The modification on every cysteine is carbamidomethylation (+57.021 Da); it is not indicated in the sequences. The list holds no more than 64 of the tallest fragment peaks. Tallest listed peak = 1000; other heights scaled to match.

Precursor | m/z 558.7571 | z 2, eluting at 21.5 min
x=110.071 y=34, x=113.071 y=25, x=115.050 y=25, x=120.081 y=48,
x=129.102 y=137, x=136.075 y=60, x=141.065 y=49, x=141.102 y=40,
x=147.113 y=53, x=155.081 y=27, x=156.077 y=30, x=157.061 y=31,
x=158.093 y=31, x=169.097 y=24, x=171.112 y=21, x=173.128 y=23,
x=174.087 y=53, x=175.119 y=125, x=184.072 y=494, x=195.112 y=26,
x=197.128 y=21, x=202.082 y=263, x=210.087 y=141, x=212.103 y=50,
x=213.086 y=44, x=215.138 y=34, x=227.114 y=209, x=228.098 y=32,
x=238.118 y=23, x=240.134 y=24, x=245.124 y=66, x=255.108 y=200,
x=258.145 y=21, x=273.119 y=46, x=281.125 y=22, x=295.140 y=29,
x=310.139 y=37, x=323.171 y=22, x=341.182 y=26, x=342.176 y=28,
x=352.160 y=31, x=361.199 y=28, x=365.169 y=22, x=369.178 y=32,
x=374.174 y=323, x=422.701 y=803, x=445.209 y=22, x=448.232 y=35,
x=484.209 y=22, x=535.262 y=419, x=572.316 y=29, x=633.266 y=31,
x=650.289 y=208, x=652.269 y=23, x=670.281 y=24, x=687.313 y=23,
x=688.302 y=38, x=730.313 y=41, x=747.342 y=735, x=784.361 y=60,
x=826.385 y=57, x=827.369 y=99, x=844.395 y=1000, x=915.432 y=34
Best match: GGSAPPDSSWR
Estimated confidence: 0.99
Competing matches: none
PTMs: none | Molecular formula: C47H69N15O17 | Monoisotopic mass: 1115.4996 Da | Precursor mass error: +0.1 ppm | Share of listed intensity explained: 79% | Bond coverage: 9 of 10 | Precursor neutral mass: 1115.500 Da | Stretches of unproven order: none
Fragment matches: [(844.40, "y7"), (422.70, "y7++"), (747.34, "y6"), (184.07, "b3-H2O"), (535.26, "y4"), (374.17, "y6++"), (202.08, "b3"), (650.29, "y5"), (255.11, "b4-H2O"), (175.12, "y1"), (827.37, "y7-NH3"), (245.12, "a4"), (826.39, "y7-H2O"), (174.09, "a3"), (273.12, "b4"), (213.09, "PD internal"), (730.31, "y6-NH3"), (141.10, "AP-CO internal"), (310.14, "PPD internal"), (448.23, "y3"), (915.43, "y8"), (352.16, "b5-H2O"), (158.09, "y1-NH3"), (633.27, "y5-NH3"), (361.20, "y2"), (195.11, "PP internal"), (115.05, "b2"), (670.28, "PPDSSW internal"), (169.10, "AP internal"), (365.17, "y6-H2O++")]

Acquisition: Peptides were fragmented with HCD. The peptides are synthetic standards.